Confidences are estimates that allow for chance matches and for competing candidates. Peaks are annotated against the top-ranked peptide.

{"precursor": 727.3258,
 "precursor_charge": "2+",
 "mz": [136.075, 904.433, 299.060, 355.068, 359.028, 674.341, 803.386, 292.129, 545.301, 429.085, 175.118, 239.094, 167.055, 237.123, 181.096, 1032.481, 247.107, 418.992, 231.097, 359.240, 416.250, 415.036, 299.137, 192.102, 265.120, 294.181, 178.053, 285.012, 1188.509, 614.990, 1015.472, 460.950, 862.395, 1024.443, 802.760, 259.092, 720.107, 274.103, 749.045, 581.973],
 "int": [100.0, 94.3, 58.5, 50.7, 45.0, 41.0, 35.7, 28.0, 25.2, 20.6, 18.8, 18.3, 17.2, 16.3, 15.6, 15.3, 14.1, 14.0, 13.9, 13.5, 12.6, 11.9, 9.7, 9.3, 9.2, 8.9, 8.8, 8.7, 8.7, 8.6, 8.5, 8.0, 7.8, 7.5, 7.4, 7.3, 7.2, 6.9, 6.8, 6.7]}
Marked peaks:
  136.075 Y immonium
  175.118 y1
  231.097 a2
  259.092 b2
  292.129 internal-YQ
  359.240 y3
  545.301 y5
  674.341 y6
  803.386 y7
  904.433 y8
  1015.472 y9-NH3
Candidate: EEYQTEEGEALR
Certainty: 99%
Modified residues: none
Formula: C60H92N16O26
Monoisotopic mass: 1452.6369 Da
Error: +0.1 ppm
Intensity explained: 47%
Neutral mass: 1452.637 Da
Residues the ladder does not order: Y3-Q4, G8-E9, A10-L11

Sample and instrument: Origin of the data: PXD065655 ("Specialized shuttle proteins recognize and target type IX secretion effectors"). Taxon: Flavobacterium johnsoniae. Sample conditions: strain: CJ1827 (streptomycin-resistant derivative of ATCC 17061); material: cell lysate; medium: Casitone Yeast Extract (CYE); extract: anti-GFP co-immunoprecipitation after DSSO cross-linking. Protein digestion was performed with trypsin. The spectra were recorded on Q Exactive Plus. Peaks come from MaxQuant's processed lists, in which most multiply charged fragments are given as 1+.